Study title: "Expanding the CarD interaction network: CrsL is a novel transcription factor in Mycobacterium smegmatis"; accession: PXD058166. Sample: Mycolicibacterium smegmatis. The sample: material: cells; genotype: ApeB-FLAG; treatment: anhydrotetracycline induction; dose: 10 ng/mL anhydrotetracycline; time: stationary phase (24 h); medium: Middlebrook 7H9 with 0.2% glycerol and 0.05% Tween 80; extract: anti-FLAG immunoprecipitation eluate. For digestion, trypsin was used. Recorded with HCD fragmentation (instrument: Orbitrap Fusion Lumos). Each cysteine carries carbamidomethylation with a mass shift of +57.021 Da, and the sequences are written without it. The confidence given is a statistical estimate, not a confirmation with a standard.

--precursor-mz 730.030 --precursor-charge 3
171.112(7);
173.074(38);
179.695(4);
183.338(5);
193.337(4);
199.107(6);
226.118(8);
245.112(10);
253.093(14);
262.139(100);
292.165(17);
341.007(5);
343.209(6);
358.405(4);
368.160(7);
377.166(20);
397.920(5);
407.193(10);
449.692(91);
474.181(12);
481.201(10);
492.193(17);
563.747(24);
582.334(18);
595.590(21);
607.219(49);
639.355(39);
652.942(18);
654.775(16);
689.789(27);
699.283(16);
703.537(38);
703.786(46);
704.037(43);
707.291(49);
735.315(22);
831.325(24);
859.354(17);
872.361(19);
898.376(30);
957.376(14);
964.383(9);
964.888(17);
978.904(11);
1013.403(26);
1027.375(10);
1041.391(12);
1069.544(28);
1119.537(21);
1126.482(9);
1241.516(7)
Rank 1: TPPPAPANSSQAPTTMGPAAAPR
Chance of being right: 0.60
Not ruled out: other [0.40]
Peak identities: 171.112: a2, 199.107: b2, 343.209: y3, 582.334: y6, 639.355: y7, 1069.544: y11, 1119.537: b12